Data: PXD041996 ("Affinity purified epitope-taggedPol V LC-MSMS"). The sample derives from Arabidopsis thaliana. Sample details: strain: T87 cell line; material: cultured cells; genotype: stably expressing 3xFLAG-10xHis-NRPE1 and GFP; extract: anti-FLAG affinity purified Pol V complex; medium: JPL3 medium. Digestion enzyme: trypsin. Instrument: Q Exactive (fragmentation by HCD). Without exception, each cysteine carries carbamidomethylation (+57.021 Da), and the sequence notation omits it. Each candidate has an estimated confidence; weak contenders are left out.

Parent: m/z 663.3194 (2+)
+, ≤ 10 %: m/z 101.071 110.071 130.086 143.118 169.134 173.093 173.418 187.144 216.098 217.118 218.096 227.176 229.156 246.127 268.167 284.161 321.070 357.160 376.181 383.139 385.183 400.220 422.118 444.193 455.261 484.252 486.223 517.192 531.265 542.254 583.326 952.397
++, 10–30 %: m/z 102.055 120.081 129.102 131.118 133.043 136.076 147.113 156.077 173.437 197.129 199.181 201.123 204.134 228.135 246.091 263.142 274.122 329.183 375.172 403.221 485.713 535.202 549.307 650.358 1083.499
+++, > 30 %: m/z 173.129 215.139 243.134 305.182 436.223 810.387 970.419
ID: LELCCTLMTGK
P(correct): 99%
PTMs: only the fixed ones
Formula: C54H96N14O18S3
Matched intensity: 61%
Bond coverage: 9 of 10
Observed mass: 1324.624 Da
Termini: one end was not made by the enzyme
Order not shown by the fragments: L1-E2
Labelled peaks: Imm-E 102.055 | y1-H2O+ 129.102 | y1-NH3+ 130.086 | Imm-C(cam) 133.043 | y1+ 147.113 | y2+ 204.134 | a2+ 215.139 | b2+ 243.134 | internal LC-CO 246.127 | internal LC 274.122 | y3+ 305.182 | internal CC 321.070 | internal CTL-H2O 357.160 | internal CTL 375.172 | internal CCT 422.118 | y4+ 436.223 | y8++ 485.713 | internal LCCT 535.202 | y9++ 542.254 | y5+ 549.307 | y6+ 650.358 | y7+ 810.387 | y8+ 970.419 | y9+ 1083.499